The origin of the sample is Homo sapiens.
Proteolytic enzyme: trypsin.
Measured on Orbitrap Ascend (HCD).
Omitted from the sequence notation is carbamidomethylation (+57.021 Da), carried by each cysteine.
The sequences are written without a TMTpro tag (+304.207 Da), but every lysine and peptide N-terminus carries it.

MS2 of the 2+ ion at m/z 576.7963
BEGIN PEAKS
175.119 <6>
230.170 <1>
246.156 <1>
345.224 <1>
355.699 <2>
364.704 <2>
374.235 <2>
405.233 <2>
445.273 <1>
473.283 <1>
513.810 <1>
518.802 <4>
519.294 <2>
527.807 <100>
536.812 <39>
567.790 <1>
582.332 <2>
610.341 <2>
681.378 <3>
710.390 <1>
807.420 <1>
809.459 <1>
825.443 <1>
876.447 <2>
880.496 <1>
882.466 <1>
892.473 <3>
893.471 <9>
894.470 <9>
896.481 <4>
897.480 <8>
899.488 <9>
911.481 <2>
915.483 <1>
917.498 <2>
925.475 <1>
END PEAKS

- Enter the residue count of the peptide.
  7 residues.

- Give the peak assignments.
  175.119 = y1 +R; 246.156 = y2 +A; 345.224 = y3 +V; 473.283 = y4 +Q; 610.341 = y5 +H; 681.378 = y6 +A; 445.273 = b2-H3PO4; 582.332 = b3-H3PO4; 710.390 = b4-H3PO4; 355.699 = b4-H3PO4 2+; 809.459 = b5-H3PO4; 405.233 = b5-H3PO4 2+; 880.496 = b6-H3PO4; 527.807 = parent-H3PO4 2+; 567.790 = parent-H2O 2+

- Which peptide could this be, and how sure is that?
  S(ph)AHQVAR (almost certain)